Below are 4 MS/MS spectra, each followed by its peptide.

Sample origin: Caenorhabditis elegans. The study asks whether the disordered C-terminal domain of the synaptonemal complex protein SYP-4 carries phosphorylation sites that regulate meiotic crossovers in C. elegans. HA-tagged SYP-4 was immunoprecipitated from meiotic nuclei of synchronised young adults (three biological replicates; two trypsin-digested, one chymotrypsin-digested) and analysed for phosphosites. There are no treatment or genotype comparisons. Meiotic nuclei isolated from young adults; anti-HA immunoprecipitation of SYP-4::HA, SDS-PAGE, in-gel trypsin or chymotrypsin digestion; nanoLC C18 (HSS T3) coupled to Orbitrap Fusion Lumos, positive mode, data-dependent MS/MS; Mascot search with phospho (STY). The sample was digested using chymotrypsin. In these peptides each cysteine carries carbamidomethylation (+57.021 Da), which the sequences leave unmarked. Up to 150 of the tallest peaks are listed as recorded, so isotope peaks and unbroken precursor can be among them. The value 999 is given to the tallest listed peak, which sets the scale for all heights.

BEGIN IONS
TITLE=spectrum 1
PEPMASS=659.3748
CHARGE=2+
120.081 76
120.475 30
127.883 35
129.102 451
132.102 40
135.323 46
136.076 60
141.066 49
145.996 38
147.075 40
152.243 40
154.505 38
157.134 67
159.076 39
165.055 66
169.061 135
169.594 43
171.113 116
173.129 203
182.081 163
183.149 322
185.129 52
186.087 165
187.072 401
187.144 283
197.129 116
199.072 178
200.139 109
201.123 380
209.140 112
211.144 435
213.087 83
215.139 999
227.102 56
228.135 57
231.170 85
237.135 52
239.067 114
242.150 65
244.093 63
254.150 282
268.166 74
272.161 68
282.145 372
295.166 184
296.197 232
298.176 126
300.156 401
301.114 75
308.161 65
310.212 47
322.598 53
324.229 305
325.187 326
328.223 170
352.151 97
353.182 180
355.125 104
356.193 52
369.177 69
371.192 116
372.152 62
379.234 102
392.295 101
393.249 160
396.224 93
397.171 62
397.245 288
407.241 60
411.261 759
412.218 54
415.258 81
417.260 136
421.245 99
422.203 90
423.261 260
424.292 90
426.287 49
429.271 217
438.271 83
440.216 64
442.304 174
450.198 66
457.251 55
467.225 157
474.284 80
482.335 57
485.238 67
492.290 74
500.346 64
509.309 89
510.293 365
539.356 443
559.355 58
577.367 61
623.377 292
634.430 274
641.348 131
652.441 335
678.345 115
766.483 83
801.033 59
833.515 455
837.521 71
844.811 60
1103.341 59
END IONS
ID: EGLANPIISKLY
Est. probability: 99%
Cleavages seen: 9 of 11
Assigned peaks:
immonium Y: 136.076
a2: 159.076
b2-H2O: 169.061
y1: 182.081
b2: 187.072
int GLA: 242.150
a3: 272.161
b3-H2O: 282.145
y2: 295.166
b3: 300.156
int PII: 324.229
int NPI: 325.187
b4-H2O: 353.182
int GLAN: 356.193
b4: 371.192
int LANP: 396.224
int PIIS: 411.261
y7^2: 417.260
y3: 423.261
int NPII: 438.271
int IISK: 442.304
b5-H2O: 467.225
y8^2: 474.284
b5: 485.238
y4: 510.293
int PIISK: 539.356
y5: 623.377
int PIISKL: 652.441
b7-NH3: 678.345
y7: 833.515

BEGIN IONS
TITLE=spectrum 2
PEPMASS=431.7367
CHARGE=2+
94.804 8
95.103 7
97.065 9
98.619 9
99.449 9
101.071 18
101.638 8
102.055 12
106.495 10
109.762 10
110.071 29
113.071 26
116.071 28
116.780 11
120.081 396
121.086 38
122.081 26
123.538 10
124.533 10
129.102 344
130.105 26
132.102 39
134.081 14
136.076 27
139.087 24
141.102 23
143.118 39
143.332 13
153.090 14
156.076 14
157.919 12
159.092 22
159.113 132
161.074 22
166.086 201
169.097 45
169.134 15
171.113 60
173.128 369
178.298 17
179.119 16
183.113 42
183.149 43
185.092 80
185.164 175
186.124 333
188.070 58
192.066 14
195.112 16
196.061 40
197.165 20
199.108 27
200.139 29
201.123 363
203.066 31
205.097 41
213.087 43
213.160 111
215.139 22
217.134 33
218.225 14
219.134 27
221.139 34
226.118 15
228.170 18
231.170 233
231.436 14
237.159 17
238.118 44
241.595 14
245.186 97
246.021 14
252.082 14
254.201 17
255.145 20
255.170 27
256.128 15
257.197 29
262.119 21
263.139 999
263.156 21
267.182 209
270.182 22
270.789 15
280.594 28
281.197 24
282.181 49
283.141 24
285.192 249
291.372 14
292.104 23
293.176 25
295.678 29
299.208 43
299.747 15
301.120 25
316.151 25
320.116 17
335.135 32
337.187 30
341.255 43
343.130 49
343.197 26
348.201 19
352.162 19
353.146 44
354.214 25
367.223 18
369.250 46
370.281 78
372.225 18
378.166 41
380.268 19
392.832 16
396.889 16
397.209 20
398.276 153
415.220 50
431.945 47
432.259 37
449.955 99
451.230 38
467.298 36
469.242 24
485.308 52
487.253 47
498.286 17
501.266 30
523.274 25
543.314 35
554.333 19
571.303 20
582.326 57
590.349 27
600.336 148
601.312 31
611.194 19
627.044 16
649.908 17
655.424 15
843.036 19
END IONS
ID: GKVLSDPF
Est. probability: 95%
Cleavages seen: 6 of 7
Assigned peaks:
immonium F: 120.081
immonium F isotope: 121.086
y1: 166.086
b2-NH3: 169.097
int LS-CO: 173.128
int LS-H2O: 183.113
int DP-CO: 185.092
int VL-CO: 185.164
b2: 186.124
int LS: 201.123
int SD: 203.066
int DP: 213.087
int VL: 213.160
int KV: 228.170
a3: 257.197
y2: 263.139
b3-H2O: 267.182
b3: 285.192
int LSD: 316.151
int KVL: 341.255
a4: 370.281
y3: 378.166
b4-H2O: 380.268
b4: 398.276
int VLSD: 415.220
b5-H2O: 467.298
b5: 485.308
b6-H2O: 582.326
b6: 600.336

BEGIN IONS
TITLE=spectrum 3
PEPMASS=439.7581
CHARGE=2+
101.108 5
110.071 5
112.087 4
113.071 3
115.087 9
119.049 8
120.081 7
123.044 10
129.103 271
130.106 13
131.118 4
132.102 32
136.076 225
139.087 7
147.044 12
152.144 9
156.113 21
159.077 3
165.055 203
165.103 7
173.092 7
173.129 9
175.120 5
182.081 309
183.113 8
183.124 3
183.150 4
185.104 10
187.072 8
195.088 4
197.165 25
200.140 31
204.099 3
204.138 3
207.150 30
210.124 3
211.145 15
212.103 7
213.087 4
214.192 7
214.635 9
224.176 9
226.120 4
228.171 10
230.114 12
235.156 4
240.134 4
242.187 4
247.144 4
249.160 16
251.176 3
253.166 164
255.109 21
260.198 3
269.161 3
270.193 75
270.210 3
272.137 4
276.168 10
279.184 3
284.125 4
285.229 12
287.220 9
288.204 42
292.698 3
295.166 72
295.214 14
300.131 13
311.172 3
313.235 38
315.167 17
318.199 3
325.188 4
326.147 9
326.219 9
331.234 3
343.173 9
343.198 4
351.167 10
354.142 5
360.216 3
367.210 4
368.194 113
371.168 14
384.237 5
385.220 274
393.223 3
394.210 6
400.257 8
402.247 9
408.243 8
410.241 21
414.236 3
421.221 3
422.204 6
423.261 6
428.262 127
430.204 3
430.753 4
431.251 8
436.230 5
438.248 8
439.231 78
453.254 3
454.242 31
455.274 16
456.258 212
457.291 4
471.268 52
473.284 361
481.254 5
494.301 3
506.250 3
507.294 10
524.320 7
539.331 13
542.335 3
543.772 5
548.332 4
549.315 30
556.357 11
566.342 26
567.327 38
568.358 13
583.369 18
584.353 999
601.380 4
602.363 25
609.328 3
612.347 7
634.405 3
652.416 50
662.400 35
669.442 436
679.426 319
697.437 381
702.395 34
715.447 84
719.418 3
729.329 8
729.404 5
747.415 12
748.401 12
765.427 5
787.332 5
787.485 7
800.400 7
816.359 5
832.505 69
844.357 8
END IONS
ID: LRDAKLY
Est. probability: 90%
Cleavages seen: 6 of 6
Assigned peaks:
immonium K: 101.108
immonium R-NH3: 112.087
immonium Y: 136.076
int DA-CO: 159.077
y1: 182.081
int DA: 187.072
int AK: 200.140
int KL-CO: 214.192
int KL: 242.187
b2-NH3: 253.166
b2: 270.193
int RD: 272.137
y2: 295.166
int DAK: 315.167
int RDA: 343.173
b3-H2O: 367.210
b3-NH3: 368.194
b3: 385.220
y3: 423.261
a4: 428.262
precursor-H2O^2: 430.753
precursor-NH3^2: 431.251
b4: 456.258
int RDAK: 471.268
y4: 494.301
a5: 556.357
b5-H2O: 566.342
b5-NH3: 567.327
b5: 584.353
y5: 609.328
a6: 669.442
b6-H2O: 679.426
b6: 697.437
y6-H2O: 747.415
y6-NH3: 748.401
y6: 765.427

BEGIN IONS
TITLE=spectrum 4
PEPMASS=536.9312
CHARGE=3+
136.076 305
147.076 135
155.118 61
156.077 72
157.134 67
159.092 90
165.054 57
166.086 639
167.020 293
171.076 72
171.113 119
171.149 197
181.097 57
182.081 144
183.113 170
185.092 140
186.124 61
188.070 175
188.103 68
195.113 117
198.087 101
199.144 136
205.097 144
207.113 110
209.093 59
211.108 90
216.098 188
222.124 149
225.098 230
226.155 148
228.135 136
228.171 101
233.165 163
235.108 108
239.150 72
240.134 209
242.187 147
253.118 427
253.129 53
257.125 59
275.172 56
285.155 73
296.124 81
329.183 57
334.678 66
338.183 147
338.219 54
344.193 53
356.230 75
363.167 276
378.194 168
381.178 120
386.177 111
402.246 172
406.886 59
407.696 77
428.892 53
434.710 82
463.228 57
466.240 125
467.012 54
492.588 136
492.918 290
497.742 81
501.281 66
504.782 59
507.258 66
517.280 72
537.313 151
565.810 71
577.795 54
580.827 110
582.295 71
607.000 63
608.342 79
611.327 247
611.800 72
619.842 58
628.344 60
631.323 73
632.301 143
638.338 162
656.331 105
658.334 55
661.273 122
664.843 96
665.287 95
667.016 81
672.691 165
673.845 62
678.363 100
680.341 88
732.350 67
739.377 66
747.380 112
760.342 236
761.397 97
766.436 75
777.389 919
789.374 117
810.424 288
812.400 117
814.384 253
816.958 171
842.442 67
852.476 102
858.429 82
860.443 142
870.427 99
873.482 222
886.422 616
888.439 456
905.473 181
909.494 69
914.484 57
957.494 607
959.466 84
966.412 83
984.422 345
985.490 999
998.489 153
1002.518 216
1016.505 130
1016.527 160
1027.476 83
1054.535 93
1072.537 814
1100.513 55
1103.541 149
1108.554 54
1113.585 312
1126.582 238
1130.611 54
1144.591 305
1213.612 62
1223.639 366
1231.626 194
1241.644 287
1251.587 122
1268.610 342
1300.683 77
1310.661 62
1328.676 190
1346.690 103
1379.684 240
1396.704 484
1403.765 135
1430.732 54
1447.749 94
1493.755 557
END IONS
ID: DPKNRDGSMVKQSF
Est. probability: 98%
Cleavages seen: 10 of 13
Assigned peaks:
y1: 166.086
a2: 185.092
y2-H2O: 235.108
y2: 253.118
int KQS: 344.193
int VKQ: 356.230
y3-H2O: 363.167
y3: 381.178
int NRD: 386.177
y12^3: 466.240
y5: 608.342
b5: 611.327
y6: 739.377
y13^2: 747.380
b9-NH3: 984.422
b10: 1100.513
y11-NH3: 1251.587
y11: 1268.610
y12-NH3: 1379.684
y12: 1396.704
y13: 1493.755